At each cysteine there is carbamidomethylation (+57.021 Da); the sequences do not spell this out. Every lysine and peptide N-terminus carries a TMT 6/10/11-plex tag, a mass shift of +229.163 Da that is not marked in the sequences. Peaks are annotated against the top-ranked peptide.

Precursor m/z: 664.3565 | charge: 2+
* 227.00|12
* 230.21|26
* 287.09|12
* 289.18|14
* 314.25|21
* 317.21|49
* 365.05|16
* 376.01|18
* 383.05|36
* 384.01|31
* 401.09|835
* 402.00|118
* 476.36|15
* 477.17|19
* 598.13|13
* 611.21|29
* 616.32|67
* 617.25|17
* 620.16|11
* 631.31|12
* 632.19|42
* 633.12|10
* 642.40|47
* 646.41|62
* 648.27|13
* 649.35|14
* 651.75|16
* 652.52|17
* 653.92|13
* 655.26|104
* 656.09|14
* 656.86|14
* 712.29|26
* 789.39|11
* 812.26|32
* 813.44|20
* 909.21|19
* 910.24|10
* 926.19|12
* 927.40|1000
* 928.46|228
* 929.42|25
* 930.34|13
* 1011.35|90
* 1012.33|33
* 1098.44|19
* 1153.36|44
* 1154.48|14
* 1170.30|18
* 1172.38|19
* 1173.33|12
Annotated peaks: 401.09 is y3 +PER; 712.29 is y6 +PVD; 1011.35 is y9 +PTT; 317.21 is b1 +S; 616.32 is b4 +PTT; 812.26 is b6 +PV; 927.40 is b7 +D; 1153.36 is b9 +PE; 383.05 is y3-H2O; 655.26 is p-H2O 2+; 402.00 is y3 13C; 617.25 is b4 13C; 813.44 is b6 13C; 928.46 is b7 13C; 1012.33 is y9 13C; 1154.48 is b9 13C
Best match: SPTTPVDPER
ID confidence: confident, 99%
Elemental formula: C54[13C]4H95N14[15N]O20
Precursor error: +0.2 ppm
Matched intensity: 80%
Backbone bonds with an ion: 5 of 9
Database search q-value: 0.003
Taxon: Mus musculus
Stretches of unproven order: P2-T4, P5-V6, P8-E9

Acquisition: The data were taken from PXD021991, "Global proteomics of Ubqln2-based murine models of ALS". Species listed for the study: Homo sapiens and Mus musculus. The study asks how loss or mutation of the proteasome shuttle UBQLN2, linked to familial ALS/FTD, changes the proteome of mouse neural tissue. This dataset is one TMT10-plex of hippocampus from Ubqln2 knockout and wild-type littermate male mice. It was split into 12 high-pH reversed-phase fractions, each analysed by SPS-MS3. Conditions of this sample: material: hippocampus; tmt channels: Ubqln2 knockout and wild type littermates mixed; method: TMT10-plex SPS-MS3, Orbitrap Fusion; fraction: 7. Digestion enzyme: trypsin. The spectra were recorded with CID fragmentation. Fragment m/z values are accurate only to about 0.5.